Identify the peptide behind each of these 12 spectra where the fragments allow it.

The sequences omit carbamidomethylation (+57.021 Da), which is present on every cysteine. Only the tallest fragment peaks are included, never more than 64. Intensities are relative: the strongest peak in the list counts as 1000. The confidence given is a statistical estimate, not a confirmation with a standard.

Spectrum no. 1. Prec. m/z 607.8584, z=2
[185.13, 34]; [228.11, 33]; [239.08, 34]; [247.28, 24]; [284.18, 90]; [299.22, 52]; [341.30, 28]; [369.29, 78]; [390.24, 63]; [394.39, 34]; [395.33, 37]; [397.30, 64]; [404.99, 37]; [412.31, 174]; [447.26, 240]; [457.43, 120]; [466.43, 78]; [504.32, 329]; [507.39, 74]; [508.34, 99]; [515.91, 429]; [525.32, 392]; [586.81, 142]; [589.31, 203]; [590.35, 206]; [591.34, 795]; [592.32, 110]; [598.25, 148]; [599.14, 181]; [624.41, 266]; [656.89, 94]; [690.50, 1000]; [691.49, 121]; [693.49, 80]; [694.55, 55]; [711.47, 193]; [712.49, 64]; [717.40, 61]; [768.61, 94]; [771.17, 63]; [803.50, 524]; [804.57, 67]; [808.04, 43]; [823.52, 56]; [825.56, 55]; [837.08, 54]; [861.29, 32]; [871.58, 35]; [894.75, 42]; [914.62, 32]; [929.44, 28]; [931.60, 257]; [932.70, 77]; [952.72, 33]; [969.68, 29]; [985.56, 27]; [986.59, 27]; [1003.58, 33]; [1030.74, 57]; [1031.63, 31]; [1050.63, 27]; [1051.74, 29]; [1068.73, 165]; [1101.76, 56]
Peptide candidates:
- LAVQLVSGGSGVK - secure
Modified residues: none
Share of listed intensity explained: 79%
Order not shown by the fragments: S10-G11
Peaks accounted for: 185.13 [b2] | 228.11 [y2-H2O] | 284.18 [b3] | 390.24 [y4] | 394.39 [b4-H2O] | 395.33 [b4-NH3] | 412.31 [b4] | 447.26 [y5] | 457.43 [y10-H2O++] | 466.43 [y10++] | 504.32 [y6] | 507.39 [b5-H2O] | 508.34 [b5-NH3] | 515.91 [y11++] | 525.32 [b5] | 591.34 [y7] | 592.32 [y7 13C] | 599.14 [precursor-H2O++] | 624.41 [b6] | 690.50 [y8] | 691.49 [y8 13C] | 693.49 [b7-H2O] | 711.47 [b7] | 712.49 [b7 13C] | 768.61 [b8] | 803.50 [y9] | 804.57 [y9 13C] | 825.56 [b9] | 914.62 [y10-NH3] | 931.60 [y10] | 932.70 [y10 13C] | 969.68 [b11] | 1030.74 [y11] | 1031.63 [y11 13C] | 1050.63 [b12-H2O] | 1068.73 [b12] | 1101.76 [y12]

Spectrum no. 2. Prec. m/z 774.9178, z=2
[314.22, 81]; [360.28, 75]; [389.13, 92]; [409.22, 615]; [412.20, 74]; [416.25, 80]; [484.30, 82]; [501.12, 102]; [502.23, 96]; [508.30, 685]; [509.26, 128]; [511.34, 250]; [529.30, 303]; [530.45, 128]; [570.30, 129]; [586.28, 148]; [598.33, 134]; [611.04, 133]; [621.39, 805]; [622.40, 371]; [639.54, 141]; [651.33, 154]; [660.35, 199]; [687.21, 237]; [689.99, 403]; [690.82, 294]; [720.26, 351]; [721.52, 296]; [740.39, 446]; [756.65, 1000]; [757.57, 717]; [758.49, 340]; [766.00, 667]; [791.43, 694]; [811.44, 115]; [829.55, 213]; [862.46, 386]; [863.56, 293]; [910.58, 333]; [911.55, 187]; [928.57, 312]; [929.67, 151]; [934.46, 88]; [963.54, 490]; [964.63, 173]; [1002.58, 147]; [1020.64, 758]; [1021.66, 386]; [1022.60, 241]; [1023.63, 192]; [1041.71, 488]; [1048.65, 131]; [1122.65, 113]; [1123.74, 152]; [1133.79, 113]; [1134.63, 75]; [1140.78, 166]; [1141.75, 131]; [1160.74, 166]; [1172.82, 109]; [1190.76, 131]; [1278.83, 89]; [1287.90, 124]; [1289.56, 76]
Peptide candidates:
- AVTSGLGTAAVIVM[+15.9949]DK - secure
Modified residues: oxidation on M14
Share of listed intensity explained: 63%
Order not shown by the fragments: A1-V2, M14-K16
Peaks accounted for: 409.22 [y3] | 416.25 [b5] | 508.30 [y4] | 509.26 [y4 13C] | 511.34 [b6-H2O] | 529.30 [b6] | 530.45 [b6 13C] | 586.28 [b7] | 621.39 [y5] | 622.40 [y5 13C] | 639.54 [y13++] | 689.99 [y14++] | 720.26 [y6] | 766.00 [precursor-H2O++] | 791.43 [y7] | 811.44 [b10-H2O] | 829.55 [b10] | 862.46 [y8] | 910.58 [b11-H2O] | 911.55 [b11-H2O 13C] | 928.57 [b11] | 929.67 [b11 13C] | 963.54 [y9] | 964.63 [y9 13C] | 1002.58 [y10-H2O] | 1020.64 [y10] | 1021.66 [y10 13C] | 1041.71 [b12] | 1122.65 [b13-H2O] | 1133.79 [y11] | 1134.63 [y11 13C] | 1140.78 [b13] | 1141.75 [b13 13C] | 1190.76 [y12]

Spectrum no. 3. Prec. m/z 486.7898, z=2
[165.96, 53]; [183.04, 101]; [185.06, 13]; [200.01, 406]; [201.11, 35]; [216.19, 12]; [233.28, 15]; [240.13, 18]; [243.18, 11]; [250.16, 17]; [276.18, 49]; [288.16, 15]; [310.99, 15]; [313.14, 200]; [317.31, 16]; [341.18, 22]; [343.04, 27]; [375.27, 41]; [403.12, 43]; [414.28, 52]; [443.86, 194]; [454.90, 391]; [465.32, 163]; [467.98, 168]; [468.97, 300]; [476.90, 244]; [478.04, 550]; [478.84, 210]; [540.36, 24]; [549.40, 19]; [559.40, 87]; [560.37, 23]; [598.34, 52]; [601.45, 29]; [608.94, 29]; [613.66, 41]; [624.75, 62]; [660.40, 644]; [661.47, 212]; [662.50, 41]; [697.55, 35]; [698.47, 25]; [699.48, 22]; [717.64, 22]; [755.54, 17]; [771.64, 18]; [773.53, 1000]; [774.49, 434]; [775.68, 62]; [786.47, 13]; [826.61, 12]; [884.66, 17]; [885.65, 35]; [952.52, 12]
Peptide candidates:
- AQITAIVEK - secure
Modified residues: none
Share of listed intensity explained: 61%
Order not shown by the fragments: A1-Q2, A5-I6, E8-K9
Peaks accounted for: 183.04 [b2-NH3] | 200.01 [b2] | 276.18 [y2] | 313.14 [b3] | 375.27 [y3] | 414.28 [b4] | 478.04 [precursor-H2O++] | 559.40 [y5] | 560.37 [y5 13C] | 598.34 [b6] | 660.40 [y6] | 661.47 [y6 13C] | 697.55 [b7] | 755.54 [y7-H2O] | 773.53 [y7] | 774.49 [y7 13C]

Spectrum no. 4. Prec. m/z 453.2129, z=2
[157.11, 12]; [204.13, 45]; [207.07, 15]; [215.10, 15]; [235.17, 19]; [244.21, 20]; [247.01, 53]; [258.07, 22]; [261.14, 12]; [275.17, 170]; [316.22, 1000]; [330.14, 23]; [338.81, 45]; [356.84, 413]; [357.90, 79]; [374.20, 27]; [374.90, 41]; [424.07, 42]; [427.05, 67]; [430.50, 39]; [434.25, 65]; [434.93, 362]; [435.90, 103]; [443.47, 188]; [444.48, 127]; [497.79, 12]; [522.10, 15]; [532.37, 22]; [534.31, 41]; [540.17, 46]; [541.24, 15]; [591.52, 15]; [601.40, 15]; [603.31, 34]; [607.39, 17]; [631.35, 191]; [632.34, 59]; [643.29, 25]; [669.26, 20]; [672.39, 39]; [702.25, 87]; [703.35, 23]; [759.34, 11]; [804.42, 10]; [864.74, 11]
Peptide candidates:
- [-17.0265]-QYPCVAGK - secure
Modified residues: cyclisation to pyroglutamate on the N-terminus
Share of listed intensity explained: 46%
From protein: chitinase (D5086_0000205240, A0A4U5PRF5)
Order not shown by the fragments: Q1-Y2, V5-A6
Peaks accounted for: 204.13 [y2] | 258.07 [b2-NH3] | 275.17 [y3 or b2] | 316.22 [y6++] | 374.20 [y4] | 534.31 [y5] | 603.31 [a5] | 631.35 [y6] | 632.34 [y6 13C] | 702.25 [b6] | 703.35 [b6 13C] | 759.34 [b7]

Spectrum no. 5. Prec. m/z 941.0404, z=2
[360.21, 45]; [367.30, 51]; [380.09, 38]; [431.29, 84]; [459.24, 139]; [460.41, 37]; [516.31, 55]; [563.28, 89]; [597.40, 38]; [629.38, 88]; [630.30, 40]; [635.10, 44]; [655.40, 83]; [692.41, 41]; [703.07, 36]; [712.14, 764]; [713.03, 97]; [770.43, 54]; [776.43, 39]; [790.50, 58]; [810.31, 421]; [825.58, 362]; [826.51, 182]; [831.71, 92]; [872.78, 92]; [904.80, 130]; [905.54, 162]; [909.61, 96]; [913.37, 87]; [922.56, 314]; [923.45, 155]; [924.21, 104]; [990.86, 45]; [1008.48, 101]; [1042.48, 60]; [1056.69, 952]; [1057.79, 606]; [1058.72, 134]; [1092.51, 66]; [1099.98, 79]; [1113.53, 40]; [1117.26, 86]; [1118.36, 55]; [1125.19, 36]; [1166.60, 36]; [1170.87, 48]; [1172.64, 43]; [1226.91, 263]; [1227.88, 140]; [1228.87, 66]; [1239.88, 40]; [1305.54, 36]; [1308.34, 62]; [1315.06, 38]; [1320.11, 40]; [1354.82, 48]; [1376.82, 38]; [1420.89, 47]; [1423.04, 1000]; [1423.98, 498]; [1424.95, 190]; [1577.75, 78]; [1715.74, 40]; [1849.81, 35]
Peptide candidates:
- FDPVPVGIPGILITDVTK - secure
Modified residues: none
Share of listed intensity explained: 68%
Order not shown by the fragments: F1-D2, P5-V6, G7-I8, G10-I11, T14-K18
Peaks accounted for: 360.21 [b3] | 431.29 [a4] | 459.24 [b4] | 460.41 [b4 13C] | 563.28 [y5] | 655.40 [b6] | 703.07 [y14-H2O++] | 712.14 [y14++] | 810.31 [y16++] | 825.58 [b8] | 826.51 [b8 13C] | 922.56 [b9] | 923.45 [b9 13C] | 1056.69 [y10] | 1057.79 [y10 13C] | 1092.51 [b11] | 1226.91 [y12] | 1227.88 [y12 13C] | 1423.04 [y14] | 1423.98 [y14 13C]

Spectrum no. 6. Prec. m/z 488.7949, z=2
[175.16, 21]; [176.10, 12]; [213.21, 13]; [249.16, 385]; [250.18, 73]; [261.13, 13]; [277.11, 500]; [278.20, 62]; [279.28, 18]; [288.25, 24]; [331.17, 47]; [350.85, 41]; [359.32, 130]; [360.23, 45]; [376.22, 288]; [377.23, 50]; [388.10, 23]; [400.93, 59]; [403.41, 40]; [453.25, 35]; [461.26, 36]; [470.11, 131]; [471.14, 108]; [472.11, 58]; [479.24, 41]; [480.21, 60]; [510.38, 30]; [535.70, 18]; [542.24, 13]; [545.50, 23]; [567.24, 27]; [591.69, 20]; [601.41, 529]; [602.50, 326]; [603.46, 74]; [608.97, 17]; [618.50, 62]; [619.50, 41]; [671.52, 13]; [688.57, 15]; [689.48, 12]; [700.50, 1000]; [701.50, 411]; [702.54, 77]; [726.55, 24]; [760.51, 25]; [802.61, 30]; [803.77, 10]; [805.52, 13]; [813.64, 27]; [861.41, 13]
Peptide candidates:
- YLVLEAIR - uncertain
- YLVLEALR - uncertain
Peaks accounted for (top candidate): 175.16 [y1] | 249.16 [a2] | 277.11 [b2] | 288.25 [y2] | 350.85 [y6++] | 359.32 [y3] | 360.23 [y3 13C] | 376.22 [b3] | 377.23 [b3 13C] | 601.41 [y5] | 618.50 [b5] | 700.50 [y6] | 701.50 [y6 13C] | 802.61 [b7] | 803.77 [b7 13C] | 813.64 [y7]

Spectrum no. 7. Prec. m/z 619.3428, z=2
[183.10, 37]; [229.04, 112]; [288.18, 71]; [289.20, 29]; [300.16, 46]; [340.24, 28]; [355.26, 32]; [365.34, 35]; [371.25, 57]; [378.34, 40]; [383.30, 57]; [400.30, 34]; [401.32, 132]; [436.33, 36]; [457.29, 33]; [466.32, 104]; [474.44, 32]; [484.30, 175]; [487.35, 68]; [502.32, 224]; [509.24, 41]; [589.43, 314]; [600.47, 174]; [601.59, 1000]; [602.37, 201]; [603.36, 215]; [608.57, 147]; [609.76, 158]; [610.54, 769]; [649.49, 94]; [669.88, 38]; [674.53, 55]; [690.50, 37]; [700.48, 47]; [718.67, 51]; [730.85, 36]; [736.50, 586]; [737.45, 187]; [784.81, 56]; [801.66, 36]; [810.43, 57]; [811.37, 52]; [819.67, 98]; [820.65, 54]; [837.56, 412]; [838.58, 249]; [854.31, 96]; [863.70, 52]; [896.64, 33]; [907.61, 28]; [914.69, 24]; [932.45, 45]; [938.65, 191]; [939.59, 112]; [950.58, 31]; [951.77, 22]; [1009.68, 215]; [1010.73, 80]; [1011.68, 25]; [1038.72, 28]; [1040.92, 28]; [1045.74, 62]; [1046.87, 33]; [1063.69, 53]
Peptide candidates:
- LDATTFSTLIR - secure
Modified residues: none
Share of listed intensity explained: 56%
Order not shown by the fragments: L1-D2, S7-L9
Peaks accounted for: 229.04 [b2] | 288.18 [y2] | 300.16 [b3] | 401.32 [y3 or b4] | 484.30 [b5-H2O or y4-H2O] | 502.32 [y4 or b5] | 589.43 [y5] | 610.54 [precursor-H2O++] | 649.49 [b6] | 736.50 [y6] | 737.45 [y6 13C] | 819.67 [y7-H2O or b8-H2O] | 837.56 [y7] | 838.58 [y7 13C] | 932.45 [b9-H2O] | 938.65 [y8] | 939.59 [y8 13C] | 950.58 [b9] | 951.77 [b9 13C] | 1009.68 [y9] | 1010.73 [y9 13C] | 1045.74 [b10-H2O] | 1046.87 [b10-H2O 13C] | 1063.69 [b10]

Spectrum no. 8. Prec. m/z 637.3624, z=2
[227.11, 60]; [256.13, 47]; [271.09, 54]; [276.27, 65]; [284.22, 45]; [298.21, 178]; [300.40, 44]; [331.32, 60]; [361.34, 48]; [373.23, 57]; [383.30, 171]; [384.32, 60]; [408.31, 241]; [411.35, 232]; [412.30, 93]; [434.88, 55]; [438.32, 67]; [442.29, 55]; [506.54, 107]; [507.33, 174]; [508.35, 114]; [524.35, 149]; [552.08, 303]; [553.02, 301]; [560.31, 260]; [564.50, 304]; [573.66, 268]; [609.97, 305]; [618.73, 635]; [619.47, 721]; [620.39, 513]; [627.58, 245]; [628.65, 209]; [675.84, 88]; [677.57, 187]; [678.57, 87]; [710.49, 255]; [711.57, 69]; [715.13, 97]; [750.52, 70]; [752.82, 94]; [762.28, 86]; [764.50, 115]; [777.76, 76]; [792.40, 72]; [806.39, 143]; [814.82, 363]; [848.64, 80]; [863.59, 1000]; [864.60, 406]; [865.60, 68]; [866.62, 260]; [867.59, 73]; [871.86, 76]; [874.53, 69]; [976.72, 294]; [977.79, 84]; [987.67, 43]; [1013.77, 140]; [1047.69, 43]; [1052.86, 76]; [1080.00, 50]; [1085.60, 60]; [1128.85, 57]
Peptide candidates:
- SPLLGEIGVFNK - secure
Modified residues: none
Share of listed intensity explained: 41%
Order not shown by the fragments: S1-L3, N11-K12
Peaks accounted for: 298.21 [b3] | 383.30 [a4] | 408.31 [y3] | 411.35 [b4] | 507.33 [y4] | 564.50 [y5] | 677.57 [y6] | 678.57 [y6 13C] | 710.49 [b7] | 711.57 [b7 13C] | 750.52 [b8-NH3] | 806.39 [y7] | 848.64 [b9-H2O] | 863.59 [y8] | 864.60 [y8 13C] | 866.62 [b9] | 867.59 [b9 13C] | 976.72 [y9] | 977.79 [y9 13C] | 1013.77 [b10]

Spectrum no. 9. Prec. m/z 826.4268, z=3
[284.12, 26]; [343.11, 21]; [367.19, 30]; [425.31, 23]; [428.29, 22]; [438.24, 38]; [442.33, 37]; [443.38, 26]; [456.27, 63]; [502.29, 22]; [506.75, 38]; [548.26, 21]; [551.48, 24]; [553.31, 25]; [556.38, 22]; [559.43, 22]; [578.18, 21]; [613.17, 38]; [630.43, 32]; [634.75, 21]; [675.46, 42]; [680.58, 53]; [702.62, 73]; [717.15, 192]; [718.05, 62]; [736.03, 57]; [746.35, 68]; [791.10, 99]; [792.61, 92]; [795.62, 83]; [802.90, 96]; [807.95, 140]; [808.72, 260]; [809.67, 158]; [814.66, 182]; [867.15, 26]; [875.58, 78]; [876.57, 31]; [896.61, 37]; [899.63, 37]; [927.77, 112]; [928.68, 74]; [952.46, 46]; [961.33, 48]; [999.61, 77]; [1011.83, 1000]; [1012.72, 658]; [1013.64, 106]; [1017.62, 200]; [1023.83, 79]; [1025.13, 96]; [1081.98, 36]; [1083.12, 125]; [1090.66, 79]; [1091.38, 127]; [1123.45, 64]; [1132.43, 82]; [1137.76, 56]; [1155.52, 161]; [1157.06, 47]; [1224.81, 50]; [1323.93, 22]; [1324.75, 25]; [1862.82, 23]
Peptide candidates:
- APEGTPAGGGLFVVIVHEAQDVEGK - secure
Modified residues: none
Share of listed intensity explained: 33%
Order not shown by the fragments: A1-P2, G4-T5, L11-V13, I15-H17, E18-A19, Q20-D21, V22-E23, G24-K25
Peaks accounted for: 442.33 [y12+++] | 456.27 [b5] | 553.31 [b6] | 578.18 [b13++] | 675.46 [y6] | 795.62 [b10] | 875.58 [y8] | 876.57 [y8 13C] | 927.77 [y18++] | 1011.83 [y20++] | 1023.83 [b21++] | 1090.66 [y22++] | 1137.76 [b23++] | 1155.52 [y23++] | 1224.81 [y11] | 1323.93 [y12]

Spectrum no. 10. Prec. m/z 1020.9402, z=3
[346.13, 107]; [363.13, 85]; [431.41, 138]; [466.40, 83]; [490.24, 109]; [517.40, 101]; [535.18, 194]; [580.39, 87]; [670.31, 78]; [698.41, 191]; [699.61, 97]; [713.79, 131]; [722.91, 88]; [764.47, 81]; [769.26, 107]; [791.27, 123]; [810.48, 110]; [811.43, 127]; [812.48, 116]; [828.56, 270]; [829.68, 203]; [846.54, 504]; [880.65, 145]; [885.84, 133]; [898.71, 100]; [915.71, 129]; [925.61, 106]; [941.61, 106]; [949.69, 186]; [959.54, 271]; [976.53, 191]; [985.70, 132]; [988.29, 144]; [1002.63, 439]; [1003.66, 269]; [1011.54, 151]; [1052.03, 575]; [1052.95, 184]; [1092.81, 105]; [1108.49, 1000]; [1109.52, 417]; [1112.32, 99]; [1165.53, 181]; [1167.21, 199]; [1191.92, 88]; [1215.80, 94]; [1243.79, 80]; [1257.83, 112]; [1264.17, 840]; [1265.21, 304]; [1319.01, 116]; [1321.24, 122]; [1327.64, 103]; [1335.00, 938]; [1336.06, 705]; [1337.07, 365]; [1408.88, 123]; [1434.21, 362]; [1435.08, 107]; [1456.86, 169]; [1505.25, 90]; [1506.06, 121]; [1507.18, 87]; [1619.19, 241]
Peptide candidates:
- FGSENPTIIAGGVTVLAVPLILSLVLNKPK - probable
Modified residues: none
Share of listed intensity explained: 49%
Order not shown by the fragments: F1-E4, P6-I8, A10-V13, T14-L16, P19-I21, V25-K30
Peaks accounted for: 535.18 [b5] | 698.41 [y6] | 811.43 [y7] | 846.54 [b8] | 880.65 [y8-H2O] | 898.71 [y8] | 941.61 [b9-H2O] | 959.54 [b9] | 1011.54 [y9] | 1052.03 [y21++] | 1108.49 [y22++] | 1243.79 [b13] | 1264.17 [y25++] | 1321.24 [y26++] | 1327.64 [b14-NH3] | 1335.00 [y12] | 1336.06 [y12 13C] | 1434.21 [y13] | 1435.08 [y13 13C] | 1505.25 [y14]

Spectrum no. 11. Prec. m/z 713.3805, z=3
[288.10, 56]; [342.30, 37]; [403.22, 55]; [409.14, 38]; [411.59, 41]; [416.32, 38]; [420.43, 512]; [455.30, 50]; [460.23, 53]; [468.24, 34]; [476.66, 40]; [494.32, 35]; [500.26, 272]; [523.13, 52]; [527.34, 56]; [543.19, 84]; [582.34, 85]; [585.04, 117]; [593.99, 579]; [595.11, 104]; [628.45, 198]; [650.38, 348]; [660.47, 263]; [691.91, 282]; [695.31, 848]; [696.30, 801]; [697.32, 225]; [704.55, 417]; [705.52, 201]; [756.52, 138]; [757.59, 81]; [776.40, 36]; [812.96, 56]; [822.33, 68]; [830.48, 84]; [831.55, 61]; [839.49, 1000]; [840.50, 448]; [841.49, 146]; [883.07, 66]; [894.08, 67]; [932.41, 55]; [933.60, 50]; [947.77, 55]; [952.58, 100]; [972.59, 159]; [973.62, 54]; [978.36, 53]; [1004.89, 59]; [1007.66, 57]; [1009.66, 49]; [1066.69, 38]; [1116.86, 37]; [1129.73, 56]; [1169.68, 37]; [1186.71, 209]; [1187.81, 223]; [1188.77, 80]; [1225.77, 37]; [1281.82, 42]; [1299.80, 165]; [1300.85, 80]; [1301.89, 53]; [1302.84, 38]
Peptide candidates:
- ALGGTNIELM[+15.9949]LGLPNPDLQR - probable
Modified residues: oxidation on M10
Share of listed intensity explained: 45%
From protein: glucan endo-1,3-beta-D-glucosidase (POPTR_016G057400, A0A2K1XBB2)
Order not shown by the fragments: A1-N6, I7-E8, L9-L11, P14-N15, P16-D17, L18-R20
Peaks accounted for: 416.32 [y3] | 420.43 [y7++] | 585.04 [b12-H2O++] | 593.99 [b12++] | 628.45 [y5] | 650.38 [b13++] | 691.91 [y12++] | 756.52 [b8 or y13++] | 812.96 [y14++] | 839.49 [y7] | 840.50 [y7 13C] | 952.58 [y8] | 1009.66 [y9] | 1129.73 [b11] | 1169.68 [b12-NH3] | 1186.71 [b12] | 1281.82 [b13-H2O] | 1299.80 [b13] | 1300.85 [b13 13C]

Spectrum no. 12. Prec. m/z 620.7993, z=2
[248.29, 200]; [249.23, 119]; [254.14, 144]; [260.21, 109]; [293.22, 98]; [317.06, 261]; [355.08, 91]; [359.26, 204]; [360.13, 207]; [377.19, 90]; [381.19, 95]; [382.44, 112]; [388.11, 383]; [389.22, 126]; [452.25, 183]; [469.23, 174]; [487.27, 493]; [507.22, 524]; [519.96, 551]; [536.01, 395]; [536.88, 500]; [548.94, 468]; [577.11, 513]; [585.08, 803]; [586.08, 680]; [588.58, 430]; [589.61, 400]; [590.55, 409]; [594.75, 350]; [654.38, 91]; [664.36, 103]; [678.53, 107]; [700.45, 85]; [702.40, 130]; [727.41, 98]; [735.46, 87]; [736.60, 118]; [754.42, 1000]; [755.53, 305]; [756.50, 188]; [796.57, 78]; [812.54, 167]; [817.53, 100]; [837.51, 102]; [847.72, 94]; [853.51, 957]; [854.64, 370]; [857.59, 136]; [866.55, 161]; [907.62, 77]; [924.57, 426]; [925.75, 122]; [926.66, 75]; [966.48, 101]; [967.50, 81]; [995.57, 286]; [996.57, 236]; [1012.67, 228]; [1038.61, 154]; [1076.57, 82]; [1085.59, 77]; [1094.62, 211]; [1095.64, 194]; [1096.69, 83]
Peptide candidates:
- DSNAVM[+15.9949]TM[+15.9949]VIK - secure
Modified residues: oxidation on M6 and oxidation on M8
Share of listed intensity explained: 39%
Order not shown by the fragments: D1-S2, M6-T7
Peaks accounted for: 260.21 [y2] | 317.06 [b3] | 359.26 [y3] | 360.13 [a4] | 388.11 [b4] | 389.22 [b4 13C] | 469.23 [b5-H2O] | 487.27 [b5] | 519.96 [y9++] | 735.46 [b7] | 754.42 [y6] | 755.53 [y6 13C] | 853.51 [y7] | 854.64 [y7 13C] | 907.62 [y8-NH3] | 924.57 [y8] | 925.75 [y8 13C] | 1038.61 [y9] | 1076.57 [b10-H2O] | 1094.62 [b10]

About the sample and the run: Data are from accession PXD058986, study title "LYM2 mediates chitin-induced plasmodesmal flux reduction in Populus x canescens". Taxon: Populus tremula x Populus alba. The study asks whether poplar LYM2 paralogs and PcLYM2-2 splice variants are made as proteins and bind chitin. Leaf protein extracts of soil-grown grey poplar were enriched on chitin magnetic beads, and the pull-downs were separated by SDS-PAGE, digested in-gel and analysed by LC-MS/MS; there is no control group. Leaf extract chitin magnetic-bead pull-down, SDS-PAGE, excised gel region in-gel trypsin digest, C18 stage tip; nanoLC on Acclaim PepMap RSLC, Orbitrap Velos Pro, data-dependent top15 CID in ion trap (MaxQuant peak lists). The protein sample was treated with trypsin for digestion. The spectra were recorded on LTQ Orbitrap Velos. Expect fragment mass errors of up to 0.5 m/z.